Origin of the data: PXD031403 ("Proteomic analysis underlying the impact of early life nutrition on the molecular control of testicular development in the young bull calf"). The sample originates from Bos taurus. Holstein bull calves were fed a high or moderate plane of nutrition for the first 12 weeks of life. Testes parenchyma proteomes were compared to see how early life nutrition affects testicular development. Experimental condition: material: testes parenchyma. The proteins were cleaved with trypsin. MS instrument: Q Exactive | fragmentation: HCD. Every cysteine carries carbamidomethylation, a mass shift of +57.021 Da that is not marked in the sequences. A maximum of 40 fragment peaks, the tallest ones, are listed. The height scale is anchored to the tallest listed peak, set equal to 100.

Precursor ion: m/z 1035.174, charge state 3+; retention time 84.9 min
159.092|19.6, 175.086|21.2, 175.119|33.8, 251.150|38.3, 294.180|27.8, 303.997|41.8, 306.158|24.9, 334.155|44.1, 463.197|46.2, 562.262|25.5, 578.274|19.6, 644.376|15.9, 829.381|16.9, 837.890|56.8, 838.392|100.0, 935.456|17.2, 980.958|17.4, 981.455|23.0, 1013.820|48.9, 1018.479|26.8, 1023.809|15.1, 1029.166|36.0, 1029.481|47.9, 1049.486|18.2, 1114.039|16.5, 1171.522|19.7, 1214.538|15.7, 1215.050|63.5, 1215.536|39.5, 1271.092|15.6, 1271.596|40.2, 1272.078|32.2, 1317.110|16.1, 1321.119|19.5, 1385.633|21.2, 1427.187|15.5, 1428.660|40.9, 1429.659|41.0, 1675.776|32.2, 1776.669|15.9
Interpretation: LHDEEIQELQAQIQEQHVQIDMDVSK, probability 0.30
Annotated peaks: 935.456 y(8), 1428.660 y(12), 1427.187 y(24)(2+), 251.150 b(2) +LH, 562.262 y(5)-NH3, 1029.166 prec-H2O(3+), 1029.481 prec-NH3(3+), 1429.659 y(12) isotope